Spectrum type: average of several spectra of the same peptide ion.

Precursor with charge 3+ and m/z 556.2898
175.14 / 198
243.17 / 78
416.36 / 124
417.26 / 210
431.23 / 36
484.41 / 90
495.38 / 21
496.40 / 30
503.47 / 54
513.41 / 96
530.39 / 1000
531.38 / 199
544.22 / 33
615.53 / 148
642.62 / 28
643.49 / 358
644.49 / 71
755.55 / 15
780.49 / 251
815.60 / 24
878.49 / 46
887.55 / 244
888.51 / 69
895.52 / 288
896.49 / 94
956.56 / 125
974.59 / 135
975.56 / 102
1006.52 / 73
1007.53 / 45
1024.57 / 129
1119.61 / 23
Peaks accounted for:
y1 +R: 175.14
y3 +QL: 416.36
y6 +SYN: 780.49
y7 +D: 895.52
y8 +E: 1024.57
b3 +RPY: 417.26
b5 +IL: 643.49
b7 +ED: 887.55
b8 +S: 974.59
y7-NH3: 878.49
y8-H2O: 1006.52
b6-NH3: 755.55
b8-H2O: 956.56
a5: 615.53
y4 or b4: 530.39
b5 iso1: 644.49
b7 iso1: 888.51
y7 iso1: 896.49
b8 iso1: 975.56
Potential peptides:
* RPYILEDSYNQLR	almost certain
PTMs: none
Intensity explained: 83%
Bonds covered: 7 of 12
Residues the ladder does not order: R1-Y3, Y9-N10, Q11-L12

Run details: Sample: Zea mays. Fragmentation by HCD. Fragment masses are of low resolution, good to about 0.5 m/z.